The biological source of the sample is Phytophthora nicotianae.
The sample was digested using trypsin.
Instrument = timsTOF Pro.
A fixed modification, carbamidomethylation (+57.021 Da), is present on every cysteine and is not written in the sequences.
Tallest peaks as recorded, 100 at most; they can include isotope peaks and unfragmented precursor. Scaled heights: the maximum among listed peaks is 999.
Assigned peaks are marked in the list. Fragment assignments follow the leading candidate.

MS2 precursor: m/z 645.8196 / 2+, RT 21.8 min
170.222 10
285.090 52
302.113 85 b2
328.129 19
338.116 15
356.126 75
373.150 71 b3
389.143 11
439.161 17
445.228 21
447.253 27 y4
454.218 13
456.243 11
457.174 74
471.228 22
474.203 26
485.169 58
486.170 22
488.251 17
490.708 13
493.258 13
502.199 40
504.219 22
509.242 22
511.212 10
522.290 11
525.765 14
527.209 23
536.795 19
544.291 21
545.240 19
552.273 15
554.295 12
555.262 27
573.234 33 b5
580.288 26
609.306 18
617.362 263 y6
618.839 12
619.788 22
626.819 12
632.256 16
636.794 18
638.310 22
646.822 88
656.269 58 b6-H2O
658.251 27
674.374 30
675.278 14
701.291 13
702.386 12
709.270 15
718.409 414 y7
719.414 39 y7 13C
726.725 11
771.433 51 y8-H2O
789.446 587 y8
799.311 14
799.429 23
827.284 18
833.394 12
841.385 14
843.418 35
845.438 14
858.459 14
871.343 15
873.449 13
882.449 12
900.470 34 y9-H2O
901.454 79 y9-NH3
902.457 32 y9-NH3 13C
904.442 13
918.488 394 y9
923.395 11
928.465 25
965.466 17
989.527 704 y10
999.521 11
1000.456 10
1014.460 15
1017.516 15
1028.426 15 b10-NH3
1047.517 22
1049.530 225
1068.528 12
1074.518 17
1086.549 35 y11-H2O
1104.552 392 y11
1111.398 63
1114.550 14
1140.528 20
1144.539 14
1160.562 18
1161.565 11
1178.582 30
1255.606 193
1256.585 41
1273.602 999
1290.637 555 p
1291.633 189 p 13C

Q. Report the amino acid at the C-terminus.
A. K, that is, lysine.

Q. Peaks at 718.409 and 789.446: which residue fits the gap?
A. Observed 71.037, residue mass 71.037, matched to alanine (A).

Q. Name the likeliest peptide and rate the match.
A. WDAEATGLNSVK
Assignment confidence: 0.99